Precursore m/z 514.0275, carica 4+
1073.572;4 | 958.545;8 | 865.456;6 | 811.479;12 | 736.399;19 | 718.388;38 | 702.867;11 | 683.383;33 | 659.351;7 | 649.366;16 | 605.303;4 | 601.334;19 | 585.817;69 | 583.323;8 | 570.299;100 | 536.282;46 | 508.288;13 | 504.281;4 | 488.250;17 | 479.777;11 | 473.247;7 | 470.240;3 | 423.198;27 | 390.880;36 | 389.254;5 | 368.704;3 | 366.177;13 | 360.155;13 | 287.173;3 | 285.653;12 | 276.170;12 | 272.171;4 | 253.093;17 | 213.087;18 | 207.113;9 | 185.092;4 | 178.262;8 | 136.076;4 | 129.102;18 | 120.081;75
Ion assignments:
- y2 +PR, 272.171
- y4 +SN, 473.247
- y5 +P, 570.299
- y5 2+, 285.653
- y6 +I, 683.383
- y7 +K, 811.479
- y8 +F, 958.545
- y8 2+, 479.777
- y9 +D, 1073.572
- y10 2+ +P, 585.817
- y10 3+, 390.880
- y11 2+ +F, 659.351
- y12 2+ +S, 702.867
- b2 +DH, 253.093
- b3 +I, 366.177
- b4 +G, 423.198
- b5 +I, 536.282
- b6 +I, 649.366
- b7 +S, 736.399
- b7 2+, 368.704
- b7-H2O, 718.388
- b8-H2O, 865.456
- a5, 508.288
- int. PS, 185.092
- int. PD, 213.087
- int. FK, 276.170
- int. FPD, 360.155
- int. FKI, 389.254
- int. PDFK, 488.250
- int. DFKI, 504.281
- int. PDFKI, 601.334
- F immonium, 120.081
Candidate: DHIGIISFPDFKIPSNPR
Confidence: 0.99
PTMs: none
Calculated monoisotopic mass: 2052.0793 Da
Precursor error: +0.8 ppm
Matched intensity: 92%
Bonds covered: 14 of 17
From protein: Complement C5 (C5, P01031)
Position in protein: 178-195
Species: Homo sapiens
Stretches of unproven order: D1-H2, S15-N16, P17-R18

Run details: The specimen is from Homo sapiens. Experimental condition: material: brain tumor tissue; clinical group: medulloblastoma; extract: HLA class II immunoprecipitation (Tü39 and L243). Prep note: protease digestion skipped. Data were collected with HCD fragmentation on Orbitrap Fusion Lumos.